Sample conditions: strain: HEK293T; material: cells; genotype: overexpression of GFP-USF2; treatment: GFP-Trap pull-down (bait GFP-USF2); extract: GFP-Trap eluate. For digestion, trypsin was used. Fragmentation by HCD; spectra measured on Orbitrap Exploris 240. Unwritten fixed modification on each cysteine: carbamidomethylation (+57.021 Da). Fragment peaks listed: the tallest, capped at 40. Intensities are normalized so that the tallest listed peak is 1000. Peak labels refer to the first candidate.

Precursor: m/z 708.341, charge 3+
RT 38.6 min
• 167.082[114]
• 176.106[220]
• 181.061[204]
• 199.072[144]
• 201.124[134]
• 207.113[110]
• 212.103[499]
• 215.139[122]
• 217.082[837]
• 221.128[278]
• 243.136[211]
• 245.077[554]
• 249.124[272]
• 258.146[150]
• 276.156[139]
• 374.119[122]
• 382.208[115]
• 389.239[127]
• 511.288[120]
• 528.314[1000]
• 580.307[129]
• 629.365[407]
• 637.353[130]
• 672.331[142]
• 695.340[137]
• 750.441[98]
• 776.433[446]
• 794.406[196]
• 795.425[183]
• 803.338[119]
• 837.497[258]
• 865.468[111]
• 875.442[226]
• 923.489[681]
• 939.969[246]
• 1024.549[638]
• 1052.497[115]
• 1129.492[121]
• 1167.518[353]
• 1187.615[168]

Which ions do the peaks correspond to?
a2	217.082
b2	245.077
y2-H2O	258.146
y2	276.156
b3	374.119
y3	389.239
y5	637.353
y6	750.441
y14 2+	795.425
b6	803.338
y7	865.468
y15 2+	875.442
y16 2+	939.969

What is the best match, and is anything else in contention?
DEECLRPGEATDLTFLEK
Confidence: confident, 99%

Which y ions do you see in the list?
y2, y3, y5, y6, y7, y14, y15 and y16.